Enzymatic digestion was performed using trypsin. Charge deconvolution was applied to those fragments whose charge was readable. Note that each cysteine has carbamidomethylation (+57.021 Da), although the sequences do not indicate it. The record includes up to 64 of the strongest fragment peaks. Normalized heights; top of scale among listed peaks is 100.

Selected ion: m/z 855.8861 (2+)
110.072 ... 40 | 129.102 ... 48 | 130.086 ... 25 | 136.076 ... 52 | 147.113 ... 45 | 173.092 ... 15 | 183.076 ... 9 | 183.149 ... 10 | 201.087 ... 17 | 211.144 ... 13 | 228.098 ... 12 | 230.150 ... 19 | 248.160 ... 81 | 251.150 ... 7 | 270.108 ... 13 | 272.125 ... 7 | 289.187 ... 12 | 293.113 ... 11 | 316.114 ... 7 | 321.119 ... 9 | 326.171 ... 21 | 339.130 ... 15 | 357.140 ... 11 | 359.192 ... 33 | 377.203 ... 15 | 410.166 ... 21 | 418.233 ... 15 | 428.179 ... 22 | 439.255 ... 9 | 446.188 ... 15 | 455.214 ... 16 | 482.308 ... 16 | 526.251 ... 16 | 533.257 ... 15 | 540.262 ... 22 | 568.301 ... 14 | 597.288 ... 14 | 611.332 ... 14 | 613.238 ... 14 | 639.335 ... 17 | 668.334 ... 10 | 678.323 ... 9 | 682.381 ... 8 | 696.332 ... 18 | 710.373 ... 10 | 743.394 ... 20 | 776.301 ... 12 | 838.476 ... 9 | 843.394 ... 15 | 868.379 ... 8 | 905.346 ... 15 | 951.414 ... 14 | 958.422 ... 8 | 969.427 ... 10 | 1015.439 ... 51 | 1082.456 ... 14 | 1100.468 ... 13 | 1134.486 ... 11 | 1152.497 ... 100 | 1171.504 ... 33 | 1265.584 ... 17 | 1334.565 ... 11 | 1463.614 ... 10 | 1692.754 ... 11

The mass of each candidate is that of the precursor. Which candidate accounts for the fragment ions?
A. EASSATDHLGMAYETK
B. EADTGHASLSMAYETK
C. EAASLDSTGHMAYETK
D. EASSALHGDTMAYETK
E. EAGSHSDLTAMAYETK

Option D. Matched b and y fragment ions: 12 for A, 11 for B, 11 for C, 18 for D and 10 for E.

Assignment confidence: 99%
Labelled peaks:
110.072 → imm H
129.102 → y1-H2O
130.086 → y1-NH3
136.076 → imm Y
147.113 → y1
173.092 → a2
183.076 → b2-H2O
201.087 → b2
230.150 → y2-H2O
248.160 → y2
251.150 → int. LH
270.108 → b3-H2O
293.113 → int. YE
357.140 → b4-H2O
359.192 → y3-H2O
377.203 → y3
428.179 → b5-H2O
446.188 → b5
540.262 → y4
668.334 → a7
678.323 → b7-H2O
696.332 → b7
843.394 → y7
868.379 → b9
951.414 → b10-H2O
958.422 → y8
969.427 → b10
1015.439 → y9
1082.456 → b11-H2O
1100.468 → b11
1134.486 → y10-H2O
1152.497 → y10
1171.504 → b12
1265.584 → y11
1334.565 → b13
1463.614 → b14